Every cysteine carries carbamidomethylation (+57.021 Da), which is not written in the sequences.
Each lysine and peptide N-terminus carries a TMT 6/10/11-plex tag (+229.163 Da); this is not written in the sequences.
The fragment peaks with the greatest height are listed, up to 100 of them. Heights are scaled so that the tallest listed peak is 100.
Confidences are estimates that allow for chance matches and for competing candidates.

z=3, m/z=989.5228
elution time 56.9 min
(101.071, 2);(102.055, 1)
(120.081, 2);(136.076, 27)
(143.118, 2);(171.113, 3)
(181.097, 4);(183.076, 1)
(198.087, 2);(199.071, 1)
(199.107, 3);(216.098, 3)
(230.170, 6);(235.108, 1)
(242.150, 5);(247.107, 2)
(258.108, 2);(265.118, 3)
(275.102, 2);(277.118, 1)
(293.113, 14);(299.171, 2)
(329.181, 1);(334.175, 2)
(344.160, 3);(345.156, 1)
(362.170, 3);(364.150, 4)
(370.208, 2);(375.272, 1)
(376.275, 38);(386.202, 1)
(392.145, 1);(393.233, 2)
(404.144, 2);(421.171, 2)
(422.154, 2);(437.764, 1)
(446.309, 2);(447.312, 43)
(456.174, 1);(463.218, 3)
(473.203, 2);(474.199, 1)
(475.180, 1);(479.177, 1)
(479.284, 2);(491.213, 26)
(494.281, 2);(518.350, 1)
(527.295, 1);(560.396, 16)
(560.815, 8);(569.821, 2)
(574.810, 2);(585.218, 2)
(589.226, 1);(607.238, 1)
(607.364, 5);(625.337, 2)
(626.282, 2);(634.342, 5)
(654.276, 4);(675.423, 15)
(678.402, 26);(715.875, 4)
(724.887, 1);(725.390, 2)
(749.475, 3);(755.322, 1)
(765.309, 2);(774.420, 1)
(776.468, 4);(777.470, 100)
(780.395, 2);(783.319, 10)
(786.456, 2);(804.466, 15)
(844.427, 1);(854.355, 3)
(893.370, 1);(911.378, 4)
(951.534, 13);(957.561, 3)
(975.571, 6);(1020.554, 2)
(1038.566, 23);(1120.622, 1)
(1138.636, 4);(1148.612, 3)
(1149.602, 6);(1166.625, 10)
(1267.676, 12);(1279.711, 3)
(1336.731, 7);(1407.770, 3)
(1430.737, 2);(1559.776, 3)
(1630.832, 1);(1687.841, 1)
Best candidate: YTLAVPTYEYEAGLQSFEDIAK (very high, 99%)
Elemental formula: C132[13C]8H210N26[15N]2O42; Monoisotopic mass: 2965.5367 Da; Error: +3.3 ppm; Intensity explained: 88%; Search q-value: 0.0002; Residues the ladder does not order: P6-T7
Assigned peaks:
376.28: y1+
447.31: y2+
560.40: y3+
675.42: y4+
804.47: y5+
951.53: y6+
1038.57: y7+
1166.63: y8+
1279.71: y9+
1336.73: y10+
1407.77: y11+
393.23: b1+
494.28: b2+
607.36: b3+
678.40: b4+
777.47: b5+
975.57: b7+
1138.64: b8+
1267.68: b9+
1430.74: b10+
1559.78: b11+
1630.83: b12+
1687.84: b13+
786.46: y5-H2O+
1020.55: y7-H2O+
1148.61: y8-H2O+
1149.60: y8-NH3+
574.81: y8-H2O++
957.56: b7-H2O+
1120.62: b8-H2O+
749.48: a5+
143.12: internal AV-CO
171.11: internal AV
181.10: internal PT-H2O
198.09: internal QS-H2O
199.11: internal PT
216.10: internal QS
235.11: internal SF
242.15: internal LQ
247.11: internal TY-H2O
258.11: internal EAG
265.12: internal TY
275.10: internal YE-H2O
277.12: internal FE
293.11: internal YE
299.17: internal GLQ
329.18: internal LQS
344.16: internal PTY-H2O
362.17: internal PTY
364.15: internal YEA
370.21: internal AGLQ
386.20: internal GLQS
392.15: internal FED
404.14: internal EYE-H2O
421.17: internal YEAG
422.15: internal EYE
456.17: internal YEY
479.18: internal SFED
491.21: internal PTYE
585.22: internal YEYE
654.28: internal PTYEY
783.32: internal PTYEYE
101.07: Q immonium
102.06: E immonium
120.08: F immonium
136.08: Y immonium
230.17: tag ion

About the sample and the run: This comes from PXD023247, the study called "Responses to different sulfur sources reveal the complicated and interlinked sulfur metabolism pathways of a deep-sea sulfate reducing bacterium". Species sampled: Oceanidesulfovibrio marinus. The peptides come from proteins digested with trypsin. Mass spectrometer: Q Exactive Plus. Fragmentation method: HCD.